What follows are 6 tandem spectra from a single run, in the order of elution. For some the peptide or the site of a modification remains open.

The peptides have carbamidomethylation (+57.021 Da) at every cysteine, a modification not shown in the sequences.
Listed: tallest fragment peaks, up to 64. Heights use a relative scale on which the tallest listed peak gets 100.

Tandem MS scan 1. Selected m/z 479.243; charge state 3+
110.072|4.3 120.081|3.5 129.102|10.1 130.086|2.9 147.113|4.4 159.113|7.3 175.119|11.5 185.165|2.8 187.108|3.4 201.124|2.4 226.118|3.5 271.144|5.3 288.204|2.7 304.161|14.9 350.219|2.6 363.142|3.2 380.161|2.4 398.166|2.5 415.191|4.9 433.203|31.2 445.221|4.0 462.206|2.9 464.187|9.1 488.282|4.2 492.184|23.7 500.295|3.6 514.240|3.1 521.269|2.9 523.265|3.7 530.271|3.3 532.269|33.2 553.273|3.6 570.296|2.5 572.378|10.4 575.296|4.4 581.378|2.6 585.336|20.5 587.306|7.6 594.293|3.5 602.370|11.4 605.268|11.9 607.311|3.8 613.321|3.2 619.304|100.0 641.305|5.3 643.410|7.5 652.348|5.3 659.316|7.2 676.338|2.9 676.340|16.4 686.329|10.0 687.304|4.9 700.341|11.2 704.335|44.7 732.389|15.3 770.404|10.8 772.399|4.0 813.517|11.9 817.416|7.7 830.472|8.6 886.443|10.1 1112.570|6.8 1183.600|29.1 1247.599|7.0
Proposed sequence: LVHD[-18.0106]QELSVEER - high
Modified residues: dehydration on D4 | Chemical formula: C61H98N18O22 | Taxon: Chlamydomonas reinhardtii
Peak assignments: 110.072 -> imm(H); 159.113 -> int(SV-CO); 175.119 -> y1; 185.165 -> a2; 187.108 -> int(SV); 201.124 -> int(LS); 304.161 -> y2; 350.219 -> b3; 363.142 -> int(HD[-18.0106]Q); 415.191 -> y3-H2O; 433.203 -> y3; 462.206 -> int(VHD[-18.0106]Q); 492.184 -> int(HD[-18.0106]QE); 532.269 -> y4; 575.296 -> b5; 619.304 -> y5; 676.340 -> a6; 686.329 -> b6-H2O; 687.304 -> b6-NH3; 704.335 -> b6; 732.389 -> y6; 817.416 -> b7; 886.443 -> b8-H2O

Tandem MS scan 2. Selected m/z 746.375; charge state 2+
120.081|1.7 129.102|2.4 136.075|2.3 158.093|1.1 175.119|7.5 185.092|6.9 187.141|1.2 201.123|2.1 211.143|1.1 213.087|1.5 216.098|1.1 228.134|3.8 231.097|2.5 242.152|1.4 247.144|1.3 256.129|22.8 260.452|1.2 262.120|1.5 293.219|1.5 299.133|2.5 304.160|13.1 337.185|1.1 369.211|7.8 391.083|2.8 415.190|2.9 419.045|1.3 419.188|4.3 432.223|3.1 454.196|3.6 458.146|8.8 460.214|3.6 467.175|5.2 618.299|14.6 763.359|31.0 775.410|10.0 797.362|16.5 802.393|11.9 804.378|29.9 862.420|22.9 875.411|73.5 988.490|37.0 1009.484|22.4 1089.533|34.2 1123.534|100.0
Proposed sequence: [+27.9949]-GVAINFVTKDDER - high
Modified residues: formylation on the N-terminus | Chemical formula: C64H102N18O23 | Taxon: Chlamydomonas reinhardtii
Peak assignments: 120.081 -> imm(F); 158.093 -> y1-NH3; 175.119 -> y1; 185.092 -> b2; 201.123 -> int(VT); 228.134 -> a3; 247.144 -> int(FV); 256.129 -> b3; 262.120 -> int(NF); 304.160 -> y2; 369.211 -> b4; 419.188 -> y3; 763.359 -> y6; 862.420 -> y7; 1009.484 -> y8; 1123.534 -> y9

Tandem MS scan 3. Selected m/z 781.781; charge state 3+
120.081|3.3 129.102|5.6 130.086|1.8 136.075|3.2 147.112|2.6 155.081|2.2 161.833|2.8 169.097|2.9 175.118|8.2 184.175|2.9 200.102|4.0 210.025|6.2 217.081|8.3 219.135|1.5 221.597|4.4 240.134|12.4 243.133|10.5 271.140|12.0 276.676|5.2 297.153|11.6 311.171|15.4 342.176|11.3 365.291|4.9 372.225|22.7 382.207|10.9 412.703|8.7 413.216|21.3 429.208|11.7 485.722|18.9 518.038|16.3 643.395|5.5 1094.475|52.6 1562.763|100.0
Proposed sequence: AGAAAAAPAAAAAKPLVQVLQEPAGK at M+1 - low
Peak assignments: 129.102 -> y1-H2O; 130.086 -> y1-NH3; 147.112 -> y1; 200.102 -> b3; 271.140 -> b4; 342.176 -> b5; 372.225 -> y4; 413.216 -> b6

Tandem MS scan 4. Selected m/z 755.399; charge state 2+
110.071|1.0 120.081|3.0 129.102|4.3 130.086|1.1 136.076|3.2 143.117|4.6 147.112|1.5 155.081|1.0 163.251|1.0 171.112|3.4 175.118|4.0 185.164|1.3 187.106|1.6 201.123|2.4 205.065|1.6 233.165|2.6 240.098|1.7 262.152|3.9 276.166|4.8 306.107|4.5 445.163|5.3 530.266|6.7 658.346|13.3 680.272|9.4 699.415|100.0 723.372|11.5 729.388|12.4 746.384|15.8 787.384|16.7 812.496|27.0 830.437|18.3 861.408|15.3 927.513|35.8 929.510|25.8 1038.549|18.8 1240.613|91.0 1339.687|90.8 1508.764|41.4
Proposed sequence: GIVDSE[-18.0106]DLPLNISR - moderate; else GIVD[-18.0106]SEDLPLNISR - very low; else GIVDS[-18.0106]EDLPLNISR - very low
Taxon: Chlamydomonas reinhardtii
Peak assignments (first sequence): 143.117 -> a2; 171.112 -> b2; 175.118 -> y1; 201.123 -> int(IS); 262.152 -> y2; 699.415 -> y6; 746.384 -> p-H2O++; 812.496 -> y7; 927.513 -> y8; 1038.549 -> y9; 1240.613 -> y11; 1339.687 -> y12

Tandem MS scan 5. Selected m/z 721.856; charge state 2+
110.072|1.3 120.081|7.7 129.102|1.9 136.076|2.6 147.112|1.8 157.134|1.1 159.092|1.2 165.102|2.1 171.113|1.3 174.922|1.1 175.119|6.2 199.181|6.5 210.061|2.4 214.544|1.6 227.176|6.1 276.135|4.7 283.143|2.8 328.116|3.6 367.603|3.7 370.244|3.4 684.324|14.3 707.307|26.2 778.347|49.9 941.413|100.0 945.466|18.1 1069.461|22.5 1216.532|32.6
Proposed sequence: LIFQYASFN[-17.0265]NSR - very low; else LIFQYASFNN[-17.0265]SR - very low
Peak assignments (first sequence): 120.081 -> imm(F); 136.076 -> imm(Y); 175.119 -> y1; 199.181 -> a2; 227.176 -> b2; 276.135 -> int(FQ); 707.307 -> y6; 778.347 -> y7; 941.413 -> y8; 1069.461 -> y9; 1216.532 -> y10

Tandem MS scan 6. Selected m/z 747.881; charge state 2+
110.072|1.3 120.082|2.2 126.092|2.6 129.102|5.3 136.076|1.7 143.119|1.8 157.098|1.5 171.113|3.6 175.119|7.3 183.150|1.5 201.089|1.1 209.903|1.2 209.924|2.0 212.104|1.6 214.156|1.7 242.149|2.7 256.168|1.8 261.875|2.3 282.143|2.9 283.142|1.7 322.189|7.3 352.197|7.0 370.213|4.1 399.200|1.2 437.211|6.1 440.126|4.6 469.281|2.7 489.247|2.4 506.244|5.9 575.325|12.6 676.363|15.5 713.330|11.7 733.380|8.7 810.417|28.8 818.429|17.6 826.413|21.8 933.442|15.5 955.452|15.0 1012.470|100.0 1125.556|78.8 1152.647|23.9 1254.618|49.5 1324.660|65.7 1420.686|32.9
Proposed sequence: [+42.0106]-KAQLGEIFEFDR - moderate; else K[+42.0106]AQLGEIFEFDR - very low
Taxon: Chlamydomonas reinhardtii
Peak assignments (first sequence): 120.082 -> imm(F); 143.119 -> a1; 171.113 -> b1; 175.119 -> y1; 214.156 -> a2; 242.149 -> b2; 352.197 -> b3-H2O; 370.213 -> b3; 437.211 -> y3; 713.330 -> y5; 826.413 -> y6; 955.452 -> y7; 1012.470 -> y8; 1125.556 -> y9; 1324.660 -> y11

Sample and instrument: The sample is from Chlamydomonas reinhardtii. Recorded for this sample: material: cells, membrane-enriched pellet; treatment: control (UV-B blocked); time: 16 h; medium: High Salt Medium. For digestion, trypsin was used. What were the spectra measured on? Q Exactive HF.